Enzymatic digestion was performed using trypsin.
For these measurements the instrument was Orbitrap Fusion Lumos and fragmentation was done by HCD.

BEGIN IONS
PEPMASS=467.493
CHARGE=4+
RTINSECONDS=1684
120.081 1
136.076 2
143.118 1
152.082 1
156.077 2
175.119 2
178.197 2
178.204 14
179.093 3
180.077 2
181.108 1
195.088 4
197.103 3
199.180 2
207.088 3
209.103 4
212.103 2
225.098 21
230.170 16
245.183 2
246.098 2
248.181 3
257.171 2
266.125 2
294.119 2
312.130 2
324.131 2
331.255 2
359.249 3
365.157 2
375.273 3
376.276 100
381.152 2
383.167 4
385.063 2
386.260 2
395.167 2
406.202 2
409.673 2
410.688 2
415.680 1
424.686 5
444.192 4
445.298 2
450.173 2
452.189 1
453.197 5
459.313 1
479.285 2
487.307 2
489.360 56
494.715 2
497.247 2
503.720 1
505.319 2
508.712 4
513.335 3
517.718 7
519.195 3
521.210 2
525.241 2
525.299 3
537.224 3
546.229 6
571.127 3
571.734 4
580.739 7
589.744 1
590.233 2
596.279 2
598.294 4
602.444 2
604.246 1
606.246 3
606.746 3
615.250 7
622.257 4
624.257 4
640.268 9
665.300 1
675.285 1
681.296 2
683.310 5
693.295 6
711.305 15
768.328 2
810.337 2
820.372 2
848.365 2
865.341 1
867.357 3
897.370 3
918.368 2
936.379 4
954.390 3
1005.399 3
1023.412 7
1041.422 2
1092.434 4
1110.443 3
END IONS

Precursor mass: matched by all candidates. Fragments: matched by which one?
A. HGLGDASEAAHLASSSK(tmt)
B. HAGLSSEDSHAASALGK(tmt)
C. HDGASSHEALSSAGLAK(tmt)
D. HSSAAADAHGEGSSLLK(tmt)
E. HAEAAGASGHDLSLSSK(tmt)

D. Matched b and y ion counts: 2 for A, 3 for B, 2 for C, 16 for D and 2 for E.

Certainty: 0.99
Peaks accounted for: int(AH-CO) at 181.108 | int(HG) at 195.088 | a2+ at 197.103 | b2-H2O+ at 207.088 | int(AH) at 209.103 | b2+ at 225.098 | tag ion at 230.170 | y2++ at 245.183 | int(AHG) at 266.125 | b3-H2O+ at 294.119 | b3+ at 312.130 | int(DAH) at 324.131 | y1-NH3+ at 359.249 | b4-H2O+ at 365.157 | y1+ at 376.276 | int(DAHG) at 381.152 | b4+ at 383.167 | int(ADAH) at 395.167 | b9-H2O++ at 415.680 | b9++ at 424.686 | b10-H2O++ at 444.192 | b10++ at 453.197 | y2+ at 489.360 | a6+ at 497.247 | b11-H2O++ at 508.712 | b11++ at 517.718 | b6+ at 525.241 | b12-H2O++ at 537.224 | b12++ at 546.229 | b13-H2O++ at 580.739 | b13++ at 589.744 | y3+ at 602.444 | b7-H2O+ at 622.257 | b14-H2O++ at 624.257 | b7+ at 640.268 | a8+ at 683.310 | b8-H2O+ at 693.295 | b8+ at 711.305 | a9+ at 820.372 | b9+ at 848.365